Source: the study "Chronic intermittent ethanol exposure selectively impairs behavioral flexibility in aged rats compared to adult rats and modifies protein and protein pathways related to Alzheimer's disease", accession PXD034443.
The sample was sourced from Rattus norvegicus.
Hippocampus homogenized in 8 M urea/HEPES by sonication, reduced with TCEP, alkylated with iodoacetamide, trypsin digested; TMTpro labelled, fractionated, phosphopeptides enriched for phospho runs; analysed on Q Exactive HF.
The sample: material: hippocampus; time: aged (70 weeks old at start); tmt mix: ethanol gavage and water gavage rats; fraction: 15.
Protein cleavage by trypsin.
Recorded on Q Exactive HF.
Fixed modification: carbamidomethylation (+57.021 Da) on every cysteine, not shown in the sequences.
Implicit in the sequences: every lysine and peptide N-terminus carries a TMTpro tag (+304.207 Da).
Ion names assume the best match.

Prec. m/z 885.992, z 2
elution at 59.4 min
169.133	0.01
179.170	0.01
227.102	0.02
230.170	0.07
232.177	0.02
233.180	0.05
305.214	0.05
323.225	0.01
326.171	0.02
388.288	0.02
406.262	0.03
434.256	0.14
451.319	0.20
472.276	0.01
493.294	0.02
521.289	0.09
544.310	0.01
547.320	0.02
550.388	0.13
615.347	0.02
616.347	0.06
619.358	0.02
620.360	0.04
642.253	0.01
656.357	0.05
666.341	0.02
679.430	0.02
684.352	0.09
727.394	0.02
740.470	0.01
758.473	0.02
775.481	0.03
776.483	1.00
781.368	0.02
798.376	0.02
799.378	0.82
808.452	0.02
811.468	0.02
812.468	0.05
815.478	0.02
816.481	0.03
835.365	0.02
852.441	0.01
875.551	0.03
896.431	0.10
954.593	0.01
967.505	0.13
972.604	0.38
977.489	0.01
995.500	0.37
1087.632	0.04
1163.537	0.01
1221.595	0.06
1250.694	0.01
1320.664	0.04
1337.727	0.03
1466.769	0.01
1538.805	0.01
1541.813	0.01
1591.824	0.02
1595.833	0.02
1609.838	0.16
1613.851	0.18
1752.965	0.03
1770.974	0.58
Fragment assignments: 227.102: internal PE | 305.214: intact tag | 326.171: internal VPE | 406.262: a1 | 434.256: b1 | 451.319: y1 | 493.294: a2 | 521.289: b2 | 550.388: y2 | 656.357: a3 | 666.341: b3-H2O | 679.430: y3 | 684.352: b3 | 758.473: y4-H2O | 776.483: y4 | 781.368: b4-H2O | 799.378: b4 | 875.551: y5 | 896.431: b5 | 954.593: y6-H2O | 967.505: a6 | 972.604: y6 | 977.489: b6-H2O | 995.500: b6 | 1087.632: y7 | 1221.595: b8 | 1250.694: y8 | 1320.664: b9 | 1337.727: y9 | 1770.974: precursor
Proposed peptide: ESYDPVPEVK [99%]
Molecular formula: C68[13C]14H129N13[15N]4O25 | Calculated monoisotopic mass: 1769.9697 Da | Share of listed intensity explained: 81% | Stretches of unproven order: none